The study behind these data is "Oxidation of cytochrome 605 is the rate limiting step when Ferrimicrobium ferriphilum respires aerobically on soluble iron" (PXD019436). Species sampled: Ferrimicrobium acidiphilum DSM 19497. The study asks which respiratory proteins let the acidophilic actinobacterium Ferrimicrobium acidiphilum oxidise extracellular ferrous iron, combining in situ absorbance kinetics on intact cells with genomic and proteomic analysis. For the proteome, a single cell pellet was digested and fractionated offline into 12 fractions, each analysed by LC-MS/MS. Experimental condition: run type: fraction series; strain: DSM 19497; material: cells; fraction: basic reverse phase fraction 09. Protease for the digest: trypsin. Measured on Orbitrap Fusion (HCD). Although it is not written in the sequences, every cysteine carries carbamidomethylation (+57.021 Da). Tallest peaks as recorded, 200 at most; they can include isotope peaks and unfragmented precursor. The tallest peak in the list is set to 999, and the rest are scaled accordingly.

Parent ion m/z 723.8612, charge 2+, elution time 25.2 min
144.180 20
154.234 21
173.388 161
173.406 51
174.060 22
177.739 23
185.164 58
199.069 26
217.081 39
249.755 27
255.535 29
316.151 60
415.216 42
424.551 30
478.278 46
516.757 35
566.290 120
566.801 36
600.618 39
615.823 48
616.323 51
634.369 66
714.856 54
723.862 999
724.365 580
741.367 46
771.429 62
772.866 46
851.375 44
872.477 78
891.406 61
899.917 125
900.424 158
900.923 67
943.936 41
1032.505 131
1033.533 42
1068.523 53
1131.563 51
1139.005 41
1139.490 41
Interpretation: SQ(deam)VVCTHGVVFGR, confident
Chemical formula: C62H99N19O19S; Theoretical neutral mass: 1445.7085 Da; Mass error: -0.5 ppm; Cleavages seen: 8 of 12; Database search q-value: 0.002; Source protein: Uncharacterized protein (FEAC_30360, A0A0D8FQK9); Residues: 66-78; Neutral mass: 1445.708 Da
Assignments: b2-H2O 199.07; b2 217.08; b3 316.15; b4 415.22; y4 478.28; y9++ 516.76; y10++ 566.29; y11++ 615.82; y11++ isotope 616.32; y6 634.37; precursor-H2O++ 714.86; precursor++ 723.86; precursor++ isotope 724.37; y7 771.43; y8 872.48; y9 1032.51; b10 1068.52; y10 1131.56